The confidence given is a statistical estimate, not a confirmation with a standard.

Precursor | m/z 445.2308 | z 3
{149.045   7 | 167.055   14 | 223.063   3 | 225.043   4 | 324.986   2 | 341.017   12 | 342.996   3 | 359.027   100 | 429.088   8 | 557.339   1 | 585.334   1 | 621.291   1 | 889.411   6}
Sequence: LRDSLQPTM(ox)EK 0.60
Observed mass: 1332.671 Da
Ions assigned:
{149.045   7 [?] | 167.055   14 [?] | 223.063   3 [?] | 225.043   4 [?] | 324.986   2 [?] | 341.017   12 [?] | 342.996   3 [?] | 359.027   100 [?] | 429.088   8 [?] | 557.339   1 [a5] | 585.334   1 [b5] | 621.291   1 [y5] | 889.411   6 [?]}

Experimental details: The sample comes from Nitrososphaera viennensis EN76. Recorded for this sample: strain: EN76; material: membrane fraction; medium: freshwater medium with ammonium chloride and pyruvate; setting: continuous bioreactor culture; extract: n-dodecyl-beta-D-maltoside solubilised membrane proteins, gel bands. Protease for the digest: trypsin. Data acquired on Q Exactive HF. Note that fragments of known charge are reported as if singly charged.